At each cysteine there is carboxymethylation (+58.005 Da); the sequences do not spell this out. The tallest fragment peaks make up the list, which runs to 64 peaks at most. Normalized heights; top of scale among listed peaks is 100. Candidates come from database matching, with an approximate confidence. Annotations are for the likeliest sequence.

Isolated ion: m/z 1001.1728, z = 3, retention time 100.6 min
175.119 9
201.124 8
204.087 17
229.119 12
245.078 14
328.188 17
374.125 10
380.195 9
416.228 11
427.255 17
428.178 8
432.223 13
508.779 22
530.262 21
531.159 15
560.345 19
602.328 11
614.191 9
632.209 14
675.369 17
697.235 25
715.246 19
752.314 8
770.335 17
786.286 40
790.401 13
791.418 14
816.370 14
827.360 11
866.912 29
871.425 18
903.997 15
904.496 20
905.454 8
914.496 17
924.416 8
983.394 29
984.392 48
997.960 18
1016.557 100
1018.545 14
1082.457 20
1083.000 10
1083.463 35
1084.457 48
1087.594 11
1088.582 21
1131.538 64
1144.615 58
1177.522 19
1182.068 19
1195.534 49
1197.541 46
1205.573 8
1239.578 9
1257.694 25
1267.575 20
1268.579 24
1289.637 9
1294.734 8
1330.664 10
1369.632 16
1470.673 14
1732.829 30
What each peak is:
175.119: y1
380.195: internal PGPQ
428.178: b5
432.223: y4
508.779: y10(2+)
602.328: y6
752.314: b9-H2O
770.335: b9
827.360: b10
903.997: y19(2+)
904.496: y19(2+) isotope
924.416: b11
1016.557: y10
1087.594: y11
1144.615: y12
1177.522: b14-H2O
1195.534: b14
1257.694: y13
Rank 1: GPSGEP(ox)GTAGPP(ox)GTPGPQGILGAPGFLGLP(ox)GSR
Confidence: 35%
Observed mass: 3000.497 Da

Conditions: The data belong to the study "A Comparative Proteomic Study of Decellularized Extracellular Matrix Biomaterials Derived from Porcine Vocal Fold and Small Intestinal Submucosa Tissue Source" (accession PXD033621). The sample was sourced from Sus scrofa. Vocal fold dECM made by NaCl lysis, nuclease and isopropanol washes, then cryomilling. Lysates run as a single stacking gel band, reduced with DTT, alkylated with iodoacetic acid, trypsin digested. Nano-LC C18 3 h gradient, Orbitrap Fusion, HCD top speed. Sample details: material: vocal fold; treatment: decellularized. The proteins were cleaved with trypsin. For these measurements the instrument was Orbitrap Fusion.